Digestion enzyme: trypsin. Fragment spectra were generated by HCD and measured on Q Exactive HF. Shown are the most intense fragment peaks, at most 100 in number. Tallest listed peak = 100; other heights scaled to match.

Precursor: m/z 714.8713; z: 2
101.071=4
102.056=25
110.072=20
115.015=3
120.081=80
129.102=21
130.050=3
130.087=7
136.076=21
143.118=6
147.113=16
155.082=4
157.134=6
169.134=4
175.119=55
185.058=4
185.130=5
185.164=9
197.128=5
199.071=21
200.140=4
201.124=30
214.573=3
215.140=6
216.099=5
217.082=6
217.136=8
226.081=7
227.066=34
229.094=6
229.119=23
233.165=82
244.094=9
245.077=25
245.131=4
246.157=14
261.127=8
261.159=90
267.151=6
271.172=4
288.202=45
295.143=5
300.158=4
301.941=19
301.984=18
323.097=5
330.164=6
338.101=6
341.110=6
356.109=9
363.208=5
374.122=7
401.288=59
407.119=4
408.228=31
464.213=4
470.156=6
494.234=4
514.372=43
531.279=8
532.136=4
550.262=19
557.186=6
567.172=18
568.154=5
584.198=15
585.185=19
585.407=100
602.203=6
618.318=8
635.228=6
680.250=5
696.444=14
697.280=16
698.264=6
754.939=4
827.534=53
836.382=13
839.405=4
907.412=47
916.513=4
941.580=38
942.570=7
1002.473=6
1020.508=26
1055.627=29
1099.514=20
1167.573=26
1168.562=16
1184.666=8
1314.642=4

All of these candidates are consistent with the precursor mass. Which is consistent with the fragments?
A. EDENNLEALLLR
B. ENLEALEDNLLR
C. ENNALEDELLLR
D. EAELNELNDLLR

Best fit: A
Count of matched b and y ions: 12 for A, 4 for B, 5 for C and 3 for D.

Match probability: 99%
Peak assignments: 175.119 y1, 288.202 y2, 401.288 y3, 514.372 y4, 585.407 y5, 827.534 y7, 941.580 y8, 1055.627 y9, 1184.666 y10, 245.077 b2, 374.122 b3, 602.203 b5, 696.444 y6-H2O, 227.066 b2-H2O, 356.109 b3-H2O, 470.156 b4-H2O, 584.198 b5-H2O, 585.185 b5-NH3, 697.280 b6-H2O, 698.264 b6-NH3, 102.056 a1, 217.082 a2, 157.134 internal-AL-CO, 185.130 internal-AL, 216.099 internal-EN-CO, 226.081 internal-EN-H2O, 229.094 internal-NN, 244.094 internal-EN